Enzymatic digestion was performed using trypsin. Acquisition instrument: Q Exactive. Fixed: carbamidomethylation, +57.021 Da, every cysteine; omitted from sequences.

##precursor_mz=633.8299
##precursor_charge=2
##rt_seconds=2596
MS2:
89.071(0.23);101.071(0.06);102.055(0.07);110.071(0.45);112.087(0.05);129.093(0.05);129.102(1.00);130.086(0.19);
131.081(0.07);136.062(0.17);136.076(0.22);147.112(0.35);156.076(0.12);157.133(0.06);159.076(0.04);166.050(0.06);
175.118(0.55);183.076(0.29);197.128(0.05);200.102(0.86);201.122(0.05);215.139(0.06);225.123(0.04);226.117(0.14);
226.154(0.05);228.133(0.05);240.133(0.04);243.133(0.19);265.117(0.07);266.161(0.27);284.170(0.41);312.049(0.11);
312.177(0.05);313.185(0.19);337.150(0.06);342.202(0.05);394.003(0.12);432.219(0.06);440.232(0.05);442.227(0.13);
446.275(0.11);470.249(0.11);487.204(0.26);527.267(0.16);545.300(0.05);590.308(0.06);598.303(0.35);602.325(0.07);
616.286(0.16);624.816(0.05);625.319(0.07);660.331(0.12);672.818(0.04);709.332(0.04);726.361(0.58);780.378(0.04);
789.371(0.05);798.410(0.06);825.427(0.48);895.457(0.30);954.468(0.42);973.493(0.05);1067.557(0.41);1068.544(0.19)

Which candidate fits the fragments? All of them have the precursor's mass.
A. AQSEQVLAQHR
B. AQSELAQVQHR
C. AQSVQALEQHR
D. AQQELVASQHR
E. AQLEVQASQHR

E, sequence AQLEVQASQHR. The counts of b and y ions that match are 6 for A, 6 for B, 6 for C, 8 for D and 12 for E.

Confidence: secure, 99%
Matched peaks: 175.118: y1, 312.177: y2, 440.232: y3, 527.267: y4, 598.303: y5, 726.361: y6, 825.427: y7, 954.468: y8, 1067.557: y9, 200.102: b2, 313.185: b3, 442.227: b4, 709.332: y6-NH3, 183.076: b2-NH3, 624.816: parent-H2O 2+, 625.319: parent-NH3 2+, 131.081: int. AS-CO, 159.076: int. AS, 215.139: int. LE-CO, 225.123: int. LE-H2O, 228.133: int. VQ, 243.133: int. LE, 342.202: int. LEV, 101.071: immonium Q, 102.055: immonium E, 110.071: immonium H, 112.087: immonium R-NH3